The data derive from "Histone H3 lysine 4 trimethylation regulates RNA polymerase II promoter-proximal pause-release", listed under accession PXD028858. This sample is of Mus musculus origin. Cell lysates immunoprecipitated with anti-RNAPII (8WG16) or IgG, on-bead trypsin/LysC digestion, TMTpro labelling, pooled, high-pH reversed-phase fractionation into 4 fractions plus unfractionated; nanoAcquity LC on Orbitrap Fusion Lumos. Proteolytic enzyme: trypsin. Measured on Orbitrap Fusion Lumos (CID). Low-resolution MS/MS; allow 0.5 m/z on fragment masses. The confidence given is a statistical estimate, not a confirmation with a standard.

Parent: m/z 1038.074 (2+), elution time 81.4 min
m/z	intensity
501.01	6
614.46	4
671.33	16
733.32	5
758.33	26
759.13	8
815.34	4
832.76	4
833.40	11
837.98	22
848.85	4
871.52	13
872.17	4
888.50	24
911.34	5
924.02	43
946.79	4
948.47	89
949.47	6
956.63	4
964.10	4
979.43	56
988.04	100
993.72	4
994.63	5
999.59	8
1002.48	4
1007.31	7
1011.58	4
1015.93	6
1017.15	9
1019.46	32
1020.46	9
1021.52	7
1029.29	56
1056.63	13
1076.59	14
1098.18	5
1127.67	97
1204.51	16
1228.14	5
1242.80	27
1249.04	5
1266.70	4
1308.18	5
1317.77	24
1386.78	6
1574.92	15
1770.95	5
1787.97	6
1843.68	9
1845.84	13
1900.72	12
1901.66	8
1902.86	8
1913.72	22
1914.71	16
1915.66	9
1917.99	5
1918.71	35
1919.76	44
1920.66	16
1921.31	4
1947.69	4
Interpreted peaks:
mz,ion
614.46,y5
671.33,y6 +G
758.33,y7 +S
871.52,y8 +I
999.59,y9 +Q
1056.63,y10 +G
1127.67,y11 +A
1242.80,y12 +D
833.40,b4
948.47,b5 +D
1019.46,b6 +A
1076.59,b7 +G
1204.51,b8 +Q
1317.77,b9 +I
1574.92,b12 +SGL
1787.97,b14 +NV
815.34,b4-18
1002.48,b6-17
1386.78,b10-18
1770.95,b14-17
1029.29,prec-18^2
759.13,y7+i
949.47,b5+i
1020.46,b6+i
Shortlist:
1. [+304.2071]-QATK[+100.0160]DAGQISGLNVLR (0.90)
Calculated monoisotopic mass: 2074.1343 Da; Bond coverage: 10 of 15; Taxon: Mus musculus; Measured neutral mass: 2074.133 Da